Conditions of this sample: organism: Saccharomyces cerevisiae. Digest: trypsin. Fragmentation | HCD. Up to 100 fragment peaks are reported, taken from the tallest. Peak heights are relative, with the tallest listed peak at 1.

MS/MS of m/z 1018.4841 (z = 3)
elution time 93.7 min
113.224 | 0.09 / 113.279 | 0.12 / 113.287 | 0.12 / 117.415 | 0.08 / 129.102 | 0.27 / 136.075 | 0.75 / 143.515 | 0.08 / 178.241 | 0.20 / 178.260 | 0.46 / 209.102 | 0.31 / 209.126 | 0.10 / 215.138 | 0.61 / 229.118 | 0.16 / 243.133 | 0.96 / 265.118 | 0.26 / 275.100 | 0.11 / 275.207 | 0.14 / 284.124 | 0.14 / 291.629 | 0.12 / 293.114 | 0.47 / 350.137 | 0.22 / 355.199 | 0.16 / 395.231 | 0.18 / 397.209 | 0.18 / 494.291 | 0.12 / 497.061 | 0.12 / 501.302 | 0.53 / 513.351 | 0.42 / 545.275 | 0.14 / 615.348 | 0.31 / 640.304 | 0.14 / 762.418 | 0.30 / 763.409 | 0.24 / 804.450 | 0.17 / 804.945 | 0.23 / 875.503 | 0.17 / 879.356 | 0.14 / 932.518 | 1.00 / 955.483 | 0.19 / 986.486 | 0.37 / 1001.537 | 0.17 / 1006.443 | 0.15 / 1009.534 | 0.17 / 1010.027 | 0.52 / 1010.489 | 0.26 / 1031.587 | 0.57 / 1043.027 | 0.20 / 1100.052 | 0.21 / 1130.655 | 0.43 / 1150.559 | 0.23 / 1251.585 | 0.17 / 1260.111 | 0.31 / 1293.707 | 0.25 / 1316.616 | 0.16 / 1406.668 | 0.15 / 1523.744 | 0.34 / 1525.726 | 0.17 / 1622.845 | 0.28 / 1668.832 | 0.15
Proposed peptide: LEYEGYTDSSSQASNQYVVGLFNPEKK (0.90)
PTMs: none
Elemental formula: C135H201N33O48
Calculated mass: 3052.4302 Da
Precursor error: +0.1 ppm
Share of listed intensity explained: 52%
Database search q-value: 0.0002
Observed mass: 3052.430 Da
Peak assignments:
* 275.207 = y2
* 501.302 = y4
* 615.348 = y5
* 762.418 = y6
* 875.503 = y7
* 932.518 = y8
* 1031.587 = y9
* 1130.655 = y10
* 1293.707 = y11
* 1622.845 = y14
* 1260.111 = y23++
* 243.133 = b2
* 129.102 = y1-H2O
* 1251.585 = y23-NH3++
* 215.138 = a2
* 265.118 = internal YT
* 275.100 = internal EY-H2O
* 293.114 = internal EY
* 350.137 = internal YEG
* 355.199 = internal PEK
* 136.075 = imm. Y